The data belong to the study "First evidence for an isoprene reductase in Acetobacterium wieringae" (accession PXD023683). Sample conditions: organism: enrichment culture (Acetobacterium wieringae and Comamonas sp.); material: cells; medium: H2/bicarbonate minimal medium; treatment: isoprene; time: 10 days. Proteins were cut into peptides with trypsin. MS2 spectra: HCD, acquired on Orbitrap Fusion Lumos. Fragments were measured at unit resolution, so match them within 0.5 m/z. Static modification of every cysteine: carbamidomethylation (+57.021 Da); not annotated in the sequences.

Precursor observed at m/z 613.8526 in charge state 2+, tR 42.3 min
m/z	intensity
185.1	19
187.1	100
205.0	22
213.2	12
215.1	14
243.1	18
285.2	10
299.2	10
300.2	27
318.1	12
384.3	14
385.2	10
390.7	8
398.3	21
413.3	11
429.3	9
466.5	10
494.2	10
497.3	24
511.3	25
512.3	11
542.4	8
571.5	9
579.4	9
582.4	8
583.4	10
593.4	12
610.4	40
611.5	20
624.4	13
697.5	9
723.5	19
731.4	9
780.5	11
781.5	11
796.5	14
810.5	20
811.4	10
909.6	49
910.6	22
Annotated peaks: 205.0 -> y2, 318.1 -> y3, 213.2 -> b2, 497.3 -> b5, 610.4 -> b6, 723.5 -> b7, 780.5 -> b8, 390.7 -> b8++, 909.6 -> b9, 187.1 -> y2-H2O, 593.4 -> b6-NH3, 185.1 -> a2, 582.4 -> a6, 611.5 -> b6 M+1, 910.6 -> b9 M+1
Candidate peptides:
1. VLVGQIIGEIEG, probability 0.99
Modified residues: none; Monoisotopic mass: 1225.6918 Da; Error: -0.9 ppm; Backbone bonds with an ion: 7 of 11; Measured neutral mass: 1225.691 Da; Order not shown by the fragments: V1-L2, V3-Q5, E11-G12